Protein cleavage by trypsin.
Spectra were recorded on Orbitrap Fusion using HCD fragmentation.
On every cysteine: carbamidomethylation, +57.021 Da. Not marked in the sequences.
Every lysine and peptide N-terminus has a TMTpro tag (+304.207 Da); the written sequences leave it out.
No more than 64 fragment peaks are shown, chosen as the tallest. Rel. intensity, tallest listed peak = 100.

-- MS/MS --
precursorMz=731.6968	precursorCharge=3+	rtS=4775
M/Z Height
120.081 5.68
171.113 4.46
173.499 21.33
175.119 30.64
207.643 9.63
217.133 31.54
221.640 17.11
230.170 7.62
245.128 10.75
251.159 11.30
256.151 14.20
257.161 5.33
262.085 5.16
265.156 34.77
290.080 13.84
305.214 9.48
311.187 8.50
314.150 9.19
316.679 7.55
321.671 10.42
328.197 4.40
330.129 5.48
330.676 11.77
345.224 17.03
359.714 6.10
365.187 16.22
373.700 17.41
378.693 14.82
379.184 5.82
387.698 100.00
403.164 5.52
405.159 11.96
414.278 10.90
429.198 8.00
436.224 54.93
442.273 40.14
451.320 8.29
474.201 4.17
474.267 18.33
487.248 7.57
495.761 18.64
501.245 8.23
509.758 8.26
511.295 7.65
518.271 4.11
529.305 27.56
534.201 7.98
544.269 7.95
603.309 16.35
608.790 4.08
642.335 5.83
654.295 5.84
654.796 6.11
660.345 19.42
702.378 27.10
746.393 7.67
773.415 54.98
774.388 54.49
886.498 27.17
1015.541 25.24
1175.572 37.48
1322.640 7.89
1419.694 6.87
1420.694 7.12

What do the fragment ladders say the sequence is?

The neutral mass calculated from the precursor m/z 731.6968 and charge 3+ is 2192.069 Da.

y series, C-terminal residue first, counted from water plus a proton (19.018):
y1 175.119: +156.101 = R
y3 345.224: +170.105 = a gap that fits A + V, or G + L/I (order open)
y4 474.267: +129.043 = E
y5 603.309: +129.042 = E
y6 702.378: +99.069 = V
y7 773.415: +71.037 = A
y8 886.498: +113.083 = L/I
y9 1015.541: +129.043 = E
y10 1175.572: +160.031 = C(+57.02)
y11 1322.640: +147.068 = F
y12 1419.694: +97.054 = P
Beyond the last y ion, up to the whole peptide (MH+): 773.38 = a stretch that the mass alone does not identify

Reading the b ions from the N-terminus, with a proton (1.007) as the start:
b1 442.273: +441.266 = H with the terminal +304.21
b2 529.305: +87.032 = S
b3 660.345: +131.040 = M
b4 774.388: +114.043 = N

The steps fix HSMNPFCELAVEE(170.105 Da)R, where a mass stands for residues that they leave open. Mass does not tell L from I, so L stands for either.

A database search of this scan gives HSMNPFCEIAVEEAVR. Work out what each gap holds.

AV accounts for the 170.105 gap (calc. 170.106).
The peptide's calculated mass is 2192.068 Da.

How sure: confident, 99%
Fragment assignments: y1 at 175.119 | y3 at 345.224 | y4 at 474.267 | y5 at 603.309 | y6 at 702.378 | y7 at 773.415 | y8 at 886.498 | y9 at 1015.541 | y10 at 1175.572 | y11 at 1322.640 | y12 at 1419.694 | b1 at 442.273 | b1++ at 221.640 | b2 at 529.305 | b2++ at 265.156 | b3 at 660.345 | b3++ at 330.676 | b4 at 774.388 | b4++ at 387.698 | b5++ at 436.224 | b6++ at 509.758 | b8++ at 654.295 | y2-NH3 at 257.161 | y3-NH3 at 328.197 | b2-H2O at 511.295 | b2-H2O++ at 256.151 | b3-H2O at 642.335 | b3-H2O++ at 321.671 | b4-H2O++ at 378.693 | b4-NH3++ at 379.184 | b6-NH3++ at 501.245 | a1 at 414.278 | a4 at 746.393 | internal AV at 171.113 | internal PF-CO at 217.133 | internal PF at 245.128 | internal CE-CO at 262.085 | internal CE at 290.080 | internal EEA at 330.129 | internal CEI at 403.164 | internal PFC at 405.159 | internal AVEE at 429.198 | internal CEIA at 474.201 | internal PFCE at 534.201 | immonium F at 120.081 | intact tag at 305.214 | b8++ isotope at 654.796 | y12 isotope at 1420.694